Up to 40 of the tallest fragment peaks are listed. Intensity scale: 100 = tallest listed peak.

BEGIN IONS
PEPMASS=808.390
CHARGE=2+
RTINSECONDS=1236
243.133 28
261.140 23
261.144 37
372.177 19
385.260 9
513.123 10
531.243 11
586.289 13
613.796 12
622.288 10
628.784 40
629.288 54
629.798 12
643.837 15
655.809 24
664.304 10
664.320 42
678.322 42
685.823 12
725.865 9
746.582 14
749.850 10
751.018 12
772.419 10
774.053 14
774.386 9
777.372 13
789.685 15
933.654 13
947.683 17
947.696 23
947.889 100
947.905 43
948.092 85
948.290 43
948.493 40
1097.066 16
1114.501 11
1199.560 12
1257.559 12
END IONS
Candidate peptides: {"IEEGSKPEDVDGVLE": 0.90}
Modifications: none | Monoisotopic mass: 1614.7625 Da | Protein match: Peroxisomal bifunctional enzyme (Ehhadh, Q9DBM2) | Residues: 491-505 | Residues whose order the peaks leave open: I1-E2, G4-D11, L14-E15
Peak labels: b2 = 243.133, y2 = 261.144, b3 = 372.177, y12-18(2+) = 613.796, b12(2+) = 628.784, b12(2+) iso1 = 629.288, b13(2+) = 678.322, b14-18(2+) = 725.865, b11 = 1199.560

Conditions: In terms of species, the sample is from Mus musculus. Sample details: material: kidney; extract: endogenous peptide extract. Proteolytic digestion was not part of the sample preparation. Note that the instrument was timsTOF HT.